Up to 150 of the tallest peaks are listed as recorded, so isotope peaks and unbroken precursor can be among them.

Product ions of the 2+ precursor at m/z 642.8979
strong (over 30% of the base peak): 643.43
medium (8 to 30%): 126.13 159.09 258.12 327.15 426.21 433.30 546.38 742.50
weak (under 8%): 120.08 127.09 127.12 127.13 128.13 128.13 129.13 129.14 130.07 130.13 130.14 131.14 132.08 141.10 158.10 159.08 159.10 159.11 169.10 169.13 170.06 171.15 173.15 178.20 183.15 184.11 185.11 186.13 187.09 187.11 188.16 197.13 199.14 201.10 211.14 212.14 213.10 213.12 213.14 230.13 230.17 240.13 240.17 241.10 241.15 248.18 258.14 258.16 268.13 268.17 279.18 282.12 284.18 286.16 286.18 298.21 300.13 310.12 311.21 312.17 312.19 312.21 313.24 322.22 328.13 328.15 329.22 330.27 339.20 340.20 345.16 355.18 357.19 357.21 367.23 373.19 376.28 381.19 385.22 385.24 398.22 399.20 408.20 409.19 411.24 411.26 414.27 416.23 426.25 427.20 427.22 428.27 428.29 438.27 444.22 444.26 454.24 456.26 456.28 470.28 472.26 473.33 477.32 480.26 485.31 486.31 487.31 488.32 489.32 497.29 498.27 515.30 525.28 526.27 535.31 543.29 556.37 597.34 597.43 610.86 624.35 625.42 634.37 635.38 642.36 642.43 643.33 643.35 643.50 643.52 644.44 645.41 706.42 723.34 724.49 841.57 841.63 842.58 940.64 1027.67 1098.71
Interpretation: WASVVVPLGK[TMT6plex] (prob. 99%)
Formula: C59[13C]4H102N13[15N]O14 | Cleavages seen: 8 of 9 | Order not fixed by the main ion series: V6-P7
Peak identities: y(1) at 376.28, y(2) at 433.30, y(3) at 546.38, y(5) at 742.50, y(6) at 841.57, y(7) at 940.64, y(8) at 1027.67, y(9) at 1098.71, b(2) at 258.12, b(3) at 345.16, b(4) at 444.22, b(5) at 543.29, y(4)-H2O at 625.42, b(3)-H2O at 327.15, b(4)-H2O at 426.21, b(5)-H2O at 525.28, b(6)-H2O at 624.35, a(2) at 230.13, a(4) at 416.23, a(5) at 515.30, int. AS at 159.08, int. SV-CO at 159.11, int. SV-H2O at 169.10, int. VP-CO at 169.13, int. VV-CO at 171.15, int. PL-CO at 183.15, int. SV at 187.11, int. VP at 197.13, int. VV at 199.14, int. PL at 211.14, int. ASV-H2O at 240.13, int. ASV at 258.14, int. PLG at 268.17, int. SVV at 286.18, int. VVV at 298.21, int. ASVV at 357.21, int. VPLG at 367.23, int. SVVV at 385.24, imm W at 159.09, cleaved tag at 230.17, reporter at 126.13, reporter at 127.12, reporter at 127.13, reporter at 128.13, reporter at 128.13, reporter at 129.13, reporter at 129.14, reporter at 130.13, reporter at 130.14, reporter at 131.14, b(3)-H2O iso1 at 328.15, b(4)-H2O iso1 at 427.22, y(6) iso1 at 842.58

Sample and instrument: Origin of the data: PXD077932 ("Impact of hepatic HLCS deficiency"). Source organism: Mus musculus. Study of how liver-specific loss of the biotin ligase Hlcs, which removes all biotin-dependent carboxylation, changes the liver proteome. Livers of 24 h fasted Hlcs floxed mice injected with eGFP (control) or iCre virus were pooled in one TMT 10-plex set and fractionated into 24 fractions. Sample conditions: run type: fraction series; material: liver; genotype: Hlcs floxed; time: 24 h fasted; tmt mix: eGFP-injected control and iCre-injected Hlcs liver knockout; fraction: 10. Digested with trypsin. Peptides were fragmented with HCD and the spectra were recorded on Orbitrap Fusion Lumos.